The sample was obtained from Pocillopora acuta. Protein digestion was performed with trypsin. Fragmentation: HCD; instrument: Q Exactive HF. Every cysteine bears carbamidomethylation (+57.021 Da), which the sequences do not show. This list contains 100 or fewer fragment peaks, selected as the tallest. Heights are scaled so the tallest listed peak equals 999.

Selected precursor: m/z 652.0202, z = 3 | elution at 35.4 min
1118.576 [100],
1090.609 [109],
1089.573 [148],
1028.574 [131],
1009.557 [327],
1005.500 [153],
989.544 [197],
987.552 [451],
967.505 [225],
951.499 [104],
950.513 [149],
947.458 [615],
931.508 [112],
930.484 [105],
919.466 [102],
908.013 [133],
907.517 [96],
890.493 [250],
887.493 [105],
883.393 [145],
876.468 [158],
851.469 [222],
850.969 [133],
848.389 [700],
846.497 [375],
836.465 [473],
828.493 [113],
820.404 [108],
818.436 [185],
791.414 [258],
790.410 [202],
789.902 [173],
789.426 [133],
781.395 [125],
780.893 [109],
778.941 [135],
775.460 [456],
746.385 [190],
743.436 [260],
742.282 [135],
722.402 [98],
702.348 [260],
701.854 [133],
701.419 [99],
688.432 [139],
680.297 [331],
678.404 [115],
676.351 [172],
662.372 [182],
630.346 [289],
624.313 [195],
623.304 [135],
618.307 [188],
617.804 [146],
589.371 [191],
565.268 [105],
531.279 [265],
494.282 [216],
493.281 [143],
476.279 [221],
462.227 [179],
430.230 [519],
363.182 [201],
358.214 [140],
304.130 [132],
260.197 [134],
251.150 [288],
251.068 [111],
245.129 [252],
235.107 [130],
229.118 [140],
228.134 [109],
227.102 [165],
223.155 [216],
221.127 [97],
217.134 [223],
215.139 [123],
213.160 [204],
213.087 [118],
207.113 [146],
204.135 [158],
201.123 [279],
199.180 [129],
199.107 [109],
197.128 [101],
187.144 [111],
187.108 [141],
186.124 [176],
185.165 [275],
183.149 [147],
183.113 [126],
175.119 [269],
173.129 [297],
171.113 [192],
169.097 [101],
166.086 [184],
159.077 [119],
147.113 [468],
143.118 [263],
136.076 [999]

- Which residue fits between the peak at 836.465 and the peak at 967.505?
  The match is methionine (M): gap 131.040, residue mass 131.040.

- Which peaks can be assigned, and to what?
  147.113: y1, 159.077: b2, 186.124: y2-H2O, 187.108: y2-NH3, 204.135: y2, 221.127: b5^2, 358.214: int(PFI), 430.230: y4, 493.281: int(PPLGQ), 494.282: y9^2, 531.279: y5, 630.346: y6, 743.436: y7, 836.465: b9, 890.493: y8, 967.505: b10, 987.552: y9

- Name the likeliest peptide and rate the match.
  ASGKPPLGQMPFIVTPEGK - 0.99

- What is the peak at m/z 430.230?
  m/z 430.230 is labelled y4, which refers to the last 4 residues (PEGK), charge 1+.

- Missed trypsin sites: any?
  None.